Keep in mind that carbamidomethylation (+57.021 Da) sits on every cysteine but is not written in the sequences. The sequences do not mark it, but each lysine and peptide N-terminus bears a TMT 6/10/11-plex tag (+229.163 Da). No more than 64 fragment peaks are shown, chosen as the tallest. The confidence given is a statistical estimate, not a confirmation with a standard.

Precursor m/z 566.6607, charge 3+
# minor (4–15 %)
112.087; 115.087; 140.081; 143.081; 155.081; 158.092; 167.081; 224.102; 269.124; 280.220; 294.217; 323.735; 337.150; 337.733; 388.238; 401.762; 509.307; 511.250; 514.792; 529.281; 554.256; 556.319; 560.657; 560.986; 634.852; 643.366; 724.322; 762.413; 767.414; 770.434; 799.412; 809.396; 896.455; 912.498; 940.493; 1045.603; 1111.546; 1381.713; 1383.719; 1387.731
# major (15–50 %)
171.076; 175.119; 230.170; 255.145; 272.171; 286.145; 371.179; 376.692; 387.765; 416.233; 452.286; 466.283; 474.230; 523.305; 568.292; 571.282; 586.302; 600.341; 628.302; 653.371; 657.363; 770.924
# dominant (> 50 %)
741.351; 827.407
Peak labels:
ion	m/z
y1 +R	175.119
y2 +P	272.171
y5 +GNL	556.319
y6 +P	653.371
y7 +N	767.414
y8 +E	896.455
y10 +SQ	1111.546
b1 2+ +K	294.217
b2 2+ +S	337.733
b3 2+ +Q	401.762
b4 2+ +E	466.283
b5 +N	1045.603
b5 2+	523.305
b7 2+ +PG	600.341
b8 2+ +N	657.363
y1-NH3	158.092
y2-NH3	255.145
b5-NH3 2+	514.792
precursor-H2O 3+	560.657
precursor-NH3 3+	560.986
internal NPG	269.124
imm R-NH3	112.087
cleaved tag	230.170
Peptide call: KSQENPGNLPR
Confidence in the match: 99%
Error: -1.4 ppm
Bonds covered: 10 of 10
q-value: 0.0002
Protein: Protein FAM234A (Fam234a, Q8C0Z1)
Location: 20-30
Protein's organism: Mus musculus
Stretches of unproven order: none

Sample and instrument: The specimen is from Mus musculus. Sample conditions: material: primary lung fibroblasts; tmt channels: control, hypoosmotic, hyperosmotic, low temperature, high temperature (duplicates) mixed in one run. Protein digestion was performed with trypsin. Instrument: Q Exactive, HCD.